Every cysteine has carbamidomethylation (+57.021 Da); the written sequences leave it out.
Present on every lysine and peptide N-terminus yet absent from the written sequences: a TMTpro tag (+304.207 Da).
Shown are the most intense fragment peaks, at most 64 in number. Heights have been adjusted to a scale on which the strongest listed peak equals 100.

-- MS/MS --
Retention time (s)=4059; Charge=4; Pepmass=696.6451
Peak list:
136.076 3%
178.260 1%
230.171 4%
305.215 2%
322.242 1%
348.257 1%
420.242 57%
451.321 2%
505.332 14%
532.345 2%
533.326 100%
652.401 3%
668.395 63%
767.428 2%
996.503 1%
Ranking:
1. ADKRDPEFVFYDQLK | about even, 60%
Matched peaks:
136.076  immonium Y
305.215  cleaved tag
348.257  a1
451.321  y1

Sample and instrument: Sample source (organism): Mus musculus. The sample: material: heart. The digesting enzyme was trypsin. Run on Orbitrap Fusion Lumos, fragmented with HCD.